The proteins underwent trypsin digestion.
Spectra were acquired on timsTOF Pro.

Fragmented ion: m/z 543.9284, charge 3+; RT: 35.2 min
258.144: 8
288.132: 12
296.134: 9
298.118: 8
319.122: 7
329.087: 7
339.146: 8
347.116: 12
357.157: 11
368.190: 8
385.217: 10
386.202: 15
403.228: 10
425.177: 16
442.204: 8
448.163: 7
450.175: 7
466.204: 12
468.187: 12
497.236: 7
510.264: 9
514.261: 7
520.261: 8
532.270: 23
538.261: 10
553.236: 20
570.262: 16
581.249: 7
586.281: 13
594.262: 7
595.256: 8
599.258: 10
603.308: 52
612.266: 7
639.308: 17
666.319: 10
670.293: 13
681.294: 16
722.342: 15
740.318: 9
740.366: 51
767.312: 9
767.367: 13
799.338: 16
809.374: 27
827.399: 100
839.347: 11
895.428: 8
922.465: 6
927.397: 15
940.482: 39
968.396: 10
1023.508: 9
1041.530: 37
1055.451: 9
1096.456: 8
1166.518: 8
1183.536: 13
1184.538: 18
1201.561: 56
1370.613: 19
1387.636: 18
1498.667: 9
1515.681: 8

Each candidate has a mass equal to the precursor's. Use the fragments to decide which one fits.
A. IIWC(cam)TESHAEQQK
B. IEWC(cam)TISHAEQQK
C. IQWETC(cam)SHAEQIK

Best fit: B
The number of matched b and y ions is 5 for A, 9 for B and 0 for C.

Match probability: 0.99
Fragment annotation:
403.228 → y3
532.270 → y4
603.308 → y5
740.366 → y6
827.399 → y7
940.482 → y8
1041.530 → y9
1201.561 → y10
1387.636 → y11
258.144 → y2-NH3
385.217 → y3-H2O
386.202 → y3-NH3
514.261 → y4-H2O
586.281 → y5-NH3
922.465 → y8-H2O
1184.538 → y10-NH3
1370.613 → y11-NH3
1498.667 → y12-H2O
296.134 → int(SHA)
319.122 → int(WC(cam)-CO)
347.116 → int(WC(cam))
425.177 → int(SHAE)
448.163 → int(WC(cam)T)
466.204 → int(HAEQ)